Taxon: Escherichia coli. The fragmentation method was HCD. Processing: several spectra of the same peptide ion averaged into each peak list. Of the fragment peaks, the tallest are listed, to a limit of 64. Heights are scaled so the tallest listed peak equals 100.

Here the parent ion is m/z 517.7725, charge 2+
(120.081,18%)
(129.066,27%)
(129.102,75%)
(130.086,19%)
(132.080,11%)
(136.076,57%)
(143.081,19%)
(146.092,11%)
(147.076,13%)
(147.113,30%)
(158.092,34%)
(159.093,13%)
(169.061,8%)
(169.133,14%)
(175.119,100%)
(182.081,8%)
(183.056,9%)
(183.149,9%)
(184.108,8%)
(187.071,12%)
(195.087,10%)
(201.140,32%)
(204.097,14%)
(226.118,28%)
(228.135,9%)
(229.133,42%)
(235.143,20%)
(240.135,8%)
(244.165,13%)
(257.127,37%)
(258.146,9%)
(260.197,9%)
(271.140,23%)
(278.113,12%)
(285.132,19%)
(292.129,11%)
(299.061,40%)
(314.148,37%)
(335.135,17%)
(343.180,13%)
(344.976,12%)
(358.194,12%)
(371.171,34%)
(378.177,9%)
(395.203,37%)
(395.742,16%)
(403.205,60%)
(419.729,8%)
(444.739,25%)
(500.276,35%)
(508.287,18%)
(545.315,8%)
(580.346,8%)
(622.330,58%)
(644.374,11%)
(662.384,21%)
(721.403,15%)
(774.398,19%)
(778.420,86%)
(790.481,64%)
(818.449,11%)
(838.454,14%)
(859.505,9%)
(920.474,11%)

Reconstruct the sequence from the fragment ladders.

Since the precursor at m/z 517.7725 has charge 2+, its neutral mass is 1033.530 Da.

y ions, from the C-terminus, starting at water plus a proton (19.018):
y1 175.119: +156.101 = R
y3 395.203: +220.084 = possibly G + Y (order not shown)
y4 508.287: +113.084 = L/I
y5 622.330: +114.043 = N
y6 721.403: +99.073 = V
y7 778.420: +57.017 = G
Mass difference, last y ion to MH+: 256.12 = perhaps Q + Q

The b series goes from the N-terminus, and its starting value is a proton (1.007):
b 129.066: +128.059 = possibly Q, or A + G (order not shown)
b 257.127: +128.061 = Q
b 314.148: +57.021 = G

That gives <gap 128.059>QGVNL<gap 220.084>R; these steps do not settle the rest. Any L could be I.

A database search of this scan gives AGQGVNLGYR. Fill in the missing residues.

128.059 = AG (calculated 128.059)
220.084 = GY (calculated 220.085)
Whole peptide: calculated 1033.530 Da, measured 1033.530.

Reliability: very high, 99%
Peak annotations:
129.066 b2
136.076 imm Y
158.092 y1-NH3
175.119 y1
229.133 a3
257.127 b3
271.140 int GVN
314.148 b4
378.177 y3-NH3
395.203 y3
508.287 y4
622.330 y5
721.403 y6
778.420 y7